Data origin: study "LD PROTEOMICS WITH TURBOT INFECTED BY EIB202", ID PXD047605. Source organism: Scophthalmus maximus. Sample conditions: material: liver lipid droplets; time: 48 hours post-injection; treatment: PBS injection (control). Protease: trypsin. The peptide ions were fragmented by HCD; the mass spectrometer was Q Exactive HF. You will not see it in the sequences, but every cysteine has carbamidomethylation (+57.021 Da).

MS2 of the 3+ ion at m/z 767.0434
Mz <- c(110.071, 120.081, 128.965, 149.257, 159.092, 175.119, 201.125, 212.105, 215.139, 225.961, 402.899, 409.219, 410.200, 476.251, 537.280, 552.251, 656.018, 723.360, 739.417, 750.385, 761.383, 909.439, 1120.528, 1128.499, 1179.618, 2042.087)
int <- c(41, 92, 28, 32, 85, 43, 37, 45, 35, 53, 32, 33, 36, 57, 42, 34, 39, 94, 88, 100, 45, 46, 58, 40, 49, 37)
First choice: GDILHIISQSDPNWWQAYR
Confidence in the match: 90%
Modifications: none
Formula: C105H151N29O30
Theoretical neutral mass: 2298.1182 Da
Intensity explained: 49%
Bonds covered: 6 of 18
Interpreted peaks: 723.360 is y5; 159.092 is W immonium; 1120.528 is y8; 1179.618 is b11; 909.439 is y6; 761.383 is parent-17^3+; 212.105 is int(PN); 175.119 is y1; 537.280 is y4; 110.071 is H immonium; 201.125 is int(IS); 552.251 is y8-17^2+; 409.219 is y3